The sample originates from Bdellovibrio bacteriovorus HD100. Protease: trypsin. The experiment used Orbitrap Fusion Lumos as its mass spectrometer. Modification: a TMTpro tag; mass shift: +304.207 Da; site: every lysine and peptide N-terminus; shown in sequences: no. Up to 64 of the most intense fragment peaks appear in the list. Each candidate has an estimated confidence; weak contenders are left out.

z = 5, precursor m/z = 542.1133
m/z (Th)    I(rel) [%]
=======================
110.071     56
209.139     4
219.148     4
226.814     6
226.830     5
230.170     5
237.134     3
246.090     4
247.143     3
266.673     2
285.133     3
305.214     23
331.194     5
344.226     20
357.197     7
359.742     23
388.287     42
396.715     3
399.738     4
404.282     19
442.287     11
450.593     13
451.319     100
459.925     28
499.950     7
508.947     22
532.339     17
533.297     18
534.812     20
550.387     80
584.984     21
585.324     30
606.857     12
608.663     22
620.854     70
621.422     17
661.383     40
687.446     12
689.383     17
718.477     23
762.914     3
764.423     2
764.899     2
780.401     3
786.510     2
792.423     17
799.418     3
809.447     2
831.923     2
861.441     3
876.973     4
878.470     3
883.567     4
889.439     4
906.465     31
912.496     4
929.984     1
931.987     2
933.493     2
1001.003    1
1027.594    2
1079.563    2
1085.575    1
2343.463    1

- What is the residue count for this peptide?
  The peptide has 16 residues.

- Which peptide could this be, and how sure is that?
  SEKDTAHFVEAPVHVK
Reliability: 0.99
Lower-ranked matches: none

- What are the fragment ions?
  451.319 = y(1), 550.387 = y(2), 687.446 = y(3), 344.226 = y(3)^2, 786.510 = y(4), 883.567 = y(5), 442.287 = y(5)^2, 585.324 = y(13)^3, 534.812 = b(4)^2, 620.854 = b(6)^2, 689.383 = b(7)^2, 459.925 = b(7)^3, 762.914 = b(8)^2, 508.947 = b(8)^3, 876.973 = b(10)^2, 584.984 = b(10)^3, 912.496 = b(11)^2, 608.663 = b(11)^3, 209.139 = int. VH-28, 219.148 = int. FV-28, 237.134 = int. VH, 247.143 = int. FV, 285.133 = int. HF, 110.071 = imm. H, 305.214 = intact tag